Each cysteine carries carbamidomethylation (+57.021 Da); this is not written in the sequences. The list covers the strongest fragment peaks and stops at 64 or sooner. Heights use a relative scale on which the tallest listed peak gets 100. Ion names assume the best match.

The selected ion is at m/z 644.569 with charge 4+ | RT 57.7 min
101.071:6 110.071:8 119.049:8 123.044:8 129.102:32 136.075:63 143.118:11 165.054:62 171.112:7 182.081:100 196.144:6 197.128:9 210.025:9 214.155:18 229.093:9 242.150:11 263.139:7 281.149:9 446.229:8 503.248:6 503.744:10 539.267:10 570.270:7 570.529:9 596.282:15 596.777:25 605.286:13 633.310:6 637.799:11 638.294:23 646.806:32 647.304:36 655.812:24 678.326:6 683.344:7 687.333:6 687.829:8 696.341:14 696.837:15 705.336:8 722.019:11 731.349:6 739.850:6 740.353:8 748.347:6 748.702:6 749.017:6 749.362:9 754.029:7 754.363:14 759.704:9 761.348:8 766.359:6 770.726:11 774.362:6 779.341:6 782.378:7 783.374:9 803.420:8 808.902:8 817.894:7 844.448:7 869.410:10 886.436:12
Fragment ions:
* 101.07 = a1
* 110.07 = H immonium
* 136.08 = Y immonium
* 182.08 = y1
* 214.16 = a2
* 229.09 = internal NN
* 242.15 = b2
* 263.14 = y2-H2O
* 281.15 = y2
* 446.23 = b7-H2O^2+
* 503.25 = b8-H2O^2+
* 503.74 = b8-NH3^2+
* 596.28 = b10-H2O^2+
* 596.78 = b10-NH3^2+
* 605.29 = b10^2+
* 646.81 = b11-H2O^2+
* 647.30 = b11-NH3^2+
* 655.81 = b11^2+
* 696.34 = b12-H2O^2+
* 696.84 = b12-NH3^2+
* 739.85 = b13-H2O^2+
* 740.35 = b13-NH3^2+
* 783.37 = b14-H2O^2+
Hits:
  QIKECHLNADTVSSKLQNNNVY (90%)
Molecular formula: C108H175N33O38S
Intensity explained: 52%
Cleavages seen: 5 of 21
Protein: AP-2 complex subunit beta (AP2B1, P63010)
Species: Homo sapiens
Residues whose order the peaks leave open: Q1-I2, K3-D10, V12-N20

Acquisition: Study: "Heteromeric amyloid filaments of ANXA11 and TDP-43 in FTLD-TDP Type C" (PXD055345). The analysed material came from Homo sapiens. Digestion of the proteins employed chymotrypsin. Mass spectrometer Q Exactive Plus, fragmentation HCD.